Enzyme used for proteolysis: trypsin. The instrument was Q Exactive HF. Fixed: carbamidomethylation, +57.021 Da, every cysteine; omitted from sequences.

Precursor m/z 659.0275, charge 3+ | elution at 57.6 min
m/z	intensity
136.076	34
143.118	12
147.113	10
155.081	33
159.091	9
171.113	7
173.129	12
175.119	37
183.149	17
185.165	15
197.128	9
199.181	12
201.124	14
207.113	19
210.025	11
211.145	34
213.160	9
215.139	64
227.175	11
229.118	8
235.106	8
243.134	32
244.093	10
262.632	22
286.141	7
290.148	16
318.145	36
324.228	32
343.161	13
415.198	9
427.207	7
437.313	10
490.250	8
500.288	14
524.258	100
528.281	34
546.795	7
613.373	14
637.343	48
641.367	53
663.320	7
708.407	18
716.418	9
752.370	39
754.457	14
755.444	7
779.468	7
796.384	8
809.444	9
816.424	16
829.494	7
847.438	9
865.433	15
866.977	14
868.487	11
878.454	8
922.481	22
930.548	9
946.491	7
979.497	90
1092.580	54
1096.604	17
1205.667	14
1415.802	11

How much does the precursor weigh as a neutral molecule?
Applying (m/z − 1.00728) × 3 yields 1974.061 Da.

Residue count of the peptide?
Its length is 18 residues.

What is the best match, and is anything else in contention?
LEPGYPLIIGGIDIPHDR (99%)

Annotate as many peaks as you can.
imm(Y) = 136.076, internal-IG-CO = 143.118, internal-PG = 155.081, internal-IG = 171.113, y1 = 175.119, internal-PL-CO = 183.149, internal-LI-CO = 199.181, internal-ID-CO = 201.124, internal-PL = 211.145, a2 = 215.139, internal-LI = 227.175, internal-ID = 229.118, b2 = 243.134, y4²⁺ = 262.632, internal-GID = 286.141, y2 = 290.148, internal-PGY = 318.145, internal-PLI = 324.228, internal-GGID = 343.161, internal-PGYP = 415.198, y3 = 427.207, internal-PLII = 437.313, y9²⁺ = 490.250, y4 = 524.258, internal-PGYPL = 528.281, y10²⁺ = 546.795, y5 = 637.343, internal-PGYPLI = 641.367, y13²⁺ = 708.407, y6 = 752.370, y15-H2O²⁺ = 809.444, y7-H2O = 847.438, y16²⁺ = 866.977, y8 = 922.481, y9 = 979.497, y10 = 1092.580, y11 = 1205.667, y13 = 1415.802

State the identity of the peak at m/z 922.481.
The peak at m/z 922.481 belongs to y8, i.e. the last 8 residues (GIDIPHDR), charge 1+.

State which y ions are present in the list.
y1, y2, y3, y4, y5, y6, y8, y9, y10, y11, y13 and y16.

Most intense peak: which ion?
m/z: 524.258 | Ion: y4 | Description: the last 4 residues (PHDR), charge 1+